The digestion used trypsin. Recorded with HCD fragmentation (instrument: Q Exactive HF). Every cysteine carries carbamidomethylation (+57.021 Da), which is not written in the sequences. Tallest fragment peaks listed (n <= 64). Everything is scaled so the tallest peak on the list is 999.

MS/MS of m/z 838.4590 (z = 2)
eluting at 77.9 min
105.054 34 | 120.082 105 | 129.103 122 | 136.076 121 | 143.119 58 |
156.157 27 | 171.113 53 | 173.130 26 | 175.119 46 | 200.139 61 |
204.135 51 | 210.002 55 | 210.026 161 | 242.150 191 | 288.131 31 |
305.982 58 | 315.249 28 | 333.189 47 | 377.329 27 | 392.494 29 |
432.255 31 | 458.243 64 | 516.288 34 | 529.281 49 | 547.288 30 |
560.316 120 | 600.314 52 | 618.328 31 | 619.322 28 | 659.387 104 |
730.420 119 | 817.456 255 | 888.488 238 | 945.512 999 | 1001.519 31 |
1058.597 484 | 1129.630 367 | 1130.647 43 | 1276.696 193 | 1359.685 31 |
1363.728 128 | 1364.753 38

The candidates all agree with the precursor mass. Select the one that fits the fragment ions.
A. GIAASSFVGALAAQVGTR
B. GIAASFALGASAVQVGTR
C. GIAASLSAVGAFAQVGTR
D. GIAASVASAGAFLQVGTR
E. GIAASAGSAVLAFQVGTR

B, sequence GIAASFALGASAVQVGTR. Series b and y, matched ions: 8 for A, 17 for B, 8 for C, 8 for D and 8 for E.

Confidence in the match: 0.99
Explained peaks: 945.512 y10, 1058.597 y11, 1129.630 y12, 817.456 y8, 888.488 y9, 1276.696 y13, 242.150 b3, 1363.728 y14, 560.316 y5, 730.420 y7, 120.082 imm(F), 659.387 y6, 143.119 a2, 171.113 b2, 600.314 b7-H2O, 529.281 b6-H2O, 333.189 y3, 175.119 y1, 618.328 b7, 432.255 y4, 547.288 b6